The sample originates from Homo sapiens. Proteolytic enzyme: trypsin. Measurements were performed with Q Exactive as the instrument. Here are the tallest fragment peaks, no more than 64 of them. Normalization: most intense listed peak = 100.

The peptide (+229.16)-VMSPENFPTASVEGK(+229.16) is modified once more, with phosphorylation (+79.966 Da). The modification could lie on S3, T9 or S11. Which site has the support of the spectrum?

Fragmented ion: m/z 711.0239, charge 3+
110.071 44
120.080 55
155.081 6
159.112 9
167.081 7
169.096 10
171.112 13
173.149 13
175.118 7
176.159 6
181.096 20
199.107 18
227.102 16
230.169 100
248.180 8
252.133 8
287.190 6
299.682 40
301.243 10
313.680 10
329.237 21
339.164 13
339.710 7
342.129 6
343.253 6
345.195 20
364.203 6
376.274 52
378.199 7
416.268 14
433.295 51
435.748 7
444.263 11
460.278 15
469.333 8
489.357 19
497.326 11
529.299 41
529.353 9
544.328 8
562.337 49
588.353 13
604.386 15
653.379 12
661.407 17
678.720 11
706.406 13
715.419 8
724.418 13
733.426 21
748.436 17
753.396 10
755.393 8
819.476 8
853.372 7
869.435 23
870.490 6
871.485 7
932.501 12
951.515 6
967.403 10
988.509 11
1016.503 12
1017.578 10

Evidence: b5 at 853.372, b6 at 967.403 and y8 at 1017.578. Fits S3. Does not fit T9. When tested against y5 at 748.436, b6 at 967.403 and y8 at 1017.578, the placement at S3 holds and the placement at S11 does not. Answer: S3 ((+229.16)-VMS(+79.97)PENFPTASVEGK(+229.16)).

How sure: secure
Fragment annotation:
  376.27 y1 +K(+229.16)
  433.30 y2 +G
  562.34 y3 +E
  661.41 y4 +V
  748.44 y5 +S
  819.48 y6 +A
  1017.58 y8 +PT
  329.24 b1 +(+229.16)-V
  460.28 b2 +M
  853.37 b5 +S(+79.97)PE
  967.40 b6 +N
  416.27 y2-NH3
  544.33 y3-H2O
  529.30 b3-H3PO4
  755.39 b5-H3PO4
  869.44 b6-H3PO4
  1016.50 b7-H3PO4
  301.24 a1
  171.11 internal PT-CO
  181.10 internal PT-H2O
  199.11 internal PT
  227.10 internal PE
  120.08 immonium F
  230.17 tag ion